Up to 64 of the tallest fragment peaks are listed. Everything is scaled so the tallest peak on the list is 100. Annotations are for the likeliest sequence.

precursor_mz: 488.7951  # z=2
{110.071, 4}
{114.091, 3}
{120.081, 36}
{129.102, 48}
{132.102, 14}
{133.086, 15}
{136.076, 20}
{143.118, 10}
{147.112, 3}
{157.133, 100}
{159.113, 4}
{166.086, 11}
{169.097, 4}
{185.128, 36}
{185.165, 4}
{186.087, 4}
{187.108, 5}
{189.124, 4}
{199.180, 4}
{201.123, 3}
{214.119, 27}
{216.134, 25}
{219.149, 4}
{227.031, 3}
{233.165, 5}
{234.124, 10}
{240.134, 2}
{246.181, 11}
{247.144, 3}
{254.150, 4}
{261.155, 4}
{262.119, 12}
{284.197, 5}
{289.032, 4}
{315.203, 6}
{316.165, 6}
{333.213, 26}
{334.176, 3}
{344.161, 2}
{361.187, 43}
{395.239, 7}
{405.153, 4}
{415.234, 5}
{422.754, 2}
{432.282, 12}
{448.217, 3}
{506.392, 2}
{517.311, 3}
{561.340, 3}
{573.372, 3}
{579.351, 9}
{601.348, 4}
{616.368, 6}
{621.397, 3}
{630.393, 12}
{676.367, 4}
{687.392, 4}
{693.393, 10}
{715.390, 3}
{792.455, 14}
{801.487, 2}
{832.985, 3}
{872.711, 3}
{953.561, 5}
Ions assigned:
246.181: y2 +KV
333.213: y3 +S
432.282: y4 +V
579.351: y5 +F
693.393: y6 +N
792.455: y7 +V
185.128: b2 +AI
284.197: b3 +V
315.203: y3-H2O
561.340: y5-H2O
676.367: y6-NH3
157.133: a2
159.113: VS-CO internal
169.097: VS-H2O internal
187.108: VS internal
214.119: VN internal
216.134: SK internal
219.149: FV-CO internal
234.124: NF-CO internal
247.144: FV internal
262.119: NF internal
316.165: FVS-H2O internal
334.176: FVS internal
361.187: VNF internal
448.217: NFVS internal
120.081: Imm-F
ID: AIVNFVSKV (prob. 99%)
Modifications: none | Chemical formula: C46H77N11O12 | Calculated mass: 975.5753 Da | Share of listed intensity explained: 64% | Cleavages seen: 6 of 8 | Observed mass: 975.576 Da

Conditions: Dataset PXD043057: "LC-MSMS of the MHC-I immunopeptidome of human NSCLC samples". Organism of origin: Homo sapiens. Recorded for this sample: material: lung tumor tissue; clinical group: non-small cell lung carcinoma; extract: MHC class I immunoprecipitation (W6/32), eluted peptides. Prep note: protease digestion skipped. Spectrometer: orbitrap.